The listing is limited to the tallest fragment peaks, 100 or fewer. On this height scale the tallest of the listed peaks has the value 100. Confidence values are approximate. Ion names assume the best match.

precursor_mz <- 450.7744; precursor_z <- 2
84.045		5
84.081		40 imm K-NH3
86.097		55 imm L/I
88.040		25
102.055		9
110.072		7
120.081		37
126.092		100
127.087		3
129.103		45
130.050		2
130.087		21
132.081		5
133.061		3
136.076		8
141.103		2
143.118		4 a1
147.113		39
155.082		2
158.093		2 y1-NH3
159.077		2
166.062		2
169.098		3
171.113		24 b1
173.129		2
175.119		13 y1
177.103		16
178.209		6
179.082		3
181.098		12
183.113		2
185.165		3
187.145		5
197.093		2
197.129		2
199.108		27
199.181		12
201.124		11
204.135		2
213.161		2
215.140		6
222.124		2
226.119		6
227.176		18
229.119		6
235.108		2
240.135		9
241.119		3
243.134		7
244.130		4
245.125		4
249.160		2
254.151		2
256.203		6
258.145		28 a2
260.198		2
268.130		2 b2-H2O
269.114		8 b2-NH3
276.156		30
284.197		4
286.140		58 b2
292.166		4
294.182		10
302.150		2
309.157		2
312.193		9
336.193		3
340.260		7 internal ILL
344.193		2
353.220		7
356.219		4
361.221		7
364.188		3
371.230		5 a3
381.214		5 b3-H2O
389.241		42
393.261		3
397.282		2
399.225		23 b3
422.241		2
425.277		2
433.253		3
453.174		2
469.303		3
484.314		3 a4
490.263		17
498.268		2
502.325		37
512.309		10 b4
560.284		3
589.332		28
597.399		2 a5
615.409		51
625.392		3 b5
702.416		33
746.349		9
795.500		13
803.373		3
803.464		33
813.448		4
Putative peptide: [+42.0106]-KN[+0.9840]ILLTR
P(correct): 90%
Other contenders: none
Error: -10.8 ppm
Matched intensity: 25%
Cleavages seen: 6 of 6
Measured neutral mass: 899.534 Da
Order not fixed by the main ion series: none

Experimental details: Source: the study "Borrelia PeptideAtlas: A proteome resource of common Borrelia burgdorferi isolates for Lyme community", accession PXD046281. Source species: Borreliella burgdorferi. Conditions of this sample: run type: fraction series; strain: B31-5A4; extract: total proteome, high pH reversed-phase fractionation; fraction: fraction 9.